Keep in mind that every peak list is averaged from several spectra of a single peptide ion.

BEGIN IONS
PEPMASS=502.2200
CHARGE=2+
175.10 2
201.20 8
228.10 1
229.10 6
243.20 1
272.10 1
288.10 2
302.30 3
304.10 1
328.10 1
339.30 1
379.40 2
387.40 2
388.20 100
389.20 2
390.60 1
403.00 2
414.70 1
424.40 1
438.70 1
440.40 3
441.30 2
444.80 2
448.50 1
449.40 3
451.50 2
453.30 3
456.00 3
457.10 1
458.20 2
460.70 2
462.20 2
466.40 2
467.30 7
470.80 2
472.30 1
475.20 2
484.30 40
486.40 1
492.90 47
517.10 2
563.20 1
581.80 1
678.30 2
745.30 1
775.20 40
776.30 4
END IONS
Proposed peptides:
* DIPDDGESR - confident
Calculated monoisotopic mass: 1002.4254 Da
Matched intensity: 64%
From protein: Zuotin (zuo1, Q9Y7I8)
Protein positions: 238-246
Protein's organism: Schizosaccharomyces pombe
Peak identities: 201.20 -> a2 | 229.10 -> b2 | 388.20 -> y7 2+ | 492.90 -> precursor-H2O 2+ | 775.20 -> y7 | 776.30 -> y7 iso1

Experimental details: The sample was sourced from Schizosaccharomyces pombe. Spectra were acquired by CID fragmentation. The fragment scans are low resolution (about ±0.5 m/z).